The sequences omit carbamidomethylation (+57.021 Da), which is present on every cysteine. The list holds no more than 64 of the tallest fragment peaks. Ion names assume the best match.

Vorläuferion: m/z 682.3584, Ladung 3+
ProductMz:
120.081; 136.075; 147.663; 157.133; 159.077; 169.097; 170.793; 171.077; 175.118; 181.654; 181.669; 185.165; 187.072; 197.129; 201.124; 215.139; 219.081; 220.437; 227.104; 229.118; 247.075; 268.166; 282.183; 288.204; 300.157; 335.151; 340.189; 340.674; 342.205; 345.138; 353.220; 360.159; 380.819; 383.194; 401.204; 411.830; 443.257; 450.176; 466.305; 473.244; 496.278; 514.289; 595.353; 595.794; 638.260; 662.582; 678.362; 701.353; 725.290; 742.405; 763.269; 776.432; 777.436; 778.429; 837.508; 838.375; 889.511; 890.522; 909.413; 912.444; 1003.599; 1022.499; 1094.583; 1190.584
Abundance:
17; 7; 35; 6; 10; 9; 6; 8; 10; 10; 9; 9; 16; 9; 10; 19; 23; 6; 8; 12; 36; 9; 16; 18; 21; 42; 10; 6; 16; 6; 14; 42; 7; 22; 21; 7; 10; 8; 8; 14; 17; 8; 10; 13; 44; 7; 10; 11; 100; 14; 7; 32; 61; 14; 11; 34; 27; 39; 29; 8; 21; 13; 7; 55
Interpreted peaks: y1 +R at 175.118, y2 +C at 335.151, y3 +D at 450.176, y5 +ST at 638.260, y6 +S at 725.290, y7 +I at 838.375, y8 +A at 909.413, y9 +L at 1022.499, y11 +PA at 1190.584, y11^2+ at 595.794, b2 +DA at 187.072, b3 +L at 300.157, b4 +T at 401.204, b5 +L at 514.289, b7 +VE at 742.405, b4-H2O at 383.194, b5-H2O at 496.278, b6-H2O at 595.353, a2 at 159.077, internal-PA at 169.097, internal-LT-H2O at 197.129, internal-IS at 201.124, internal-LT at 215.139, internal-VE at 229.118, internal-IPA at 282.183, internal-EIP at 340.189, internal-LVE at 342.205, internal-PALA at 353.220, internal-PALAI at 466.305
Sequence: DALTLVEIPALAISSTDCR (near certain, 99%)
Molecular formula: C87H149N23O31S; Precursor mass error: +1.1 ppm; Share of listed intensity explained: 52%; Backbone bonds with an ion: 14 of 18; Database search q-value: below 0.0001; From protein: Probable nicotinate-nucleotide adenylyltransferase (nadD, P9WJJ5); Protein positions: 149-167; Residues the ladder does not order: D1-A2, V6-E7, P9-A10, S15-T16
Likely also present: DMLILPYLDIR/2 at m/z 681.38, with b2 at 247.075, y2 at 288.204, b3 at 360.159, b4 at 473.244, y6 at 776.432, y7 at 889.511

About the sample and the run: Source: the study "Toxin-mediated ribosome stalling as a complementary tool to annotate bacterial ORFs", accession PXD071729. The material is from Mycobacterium tuberculosis H37Rv. Proteins were proteolysed with trypsin. Source instrument: Orbitrap Eclipse.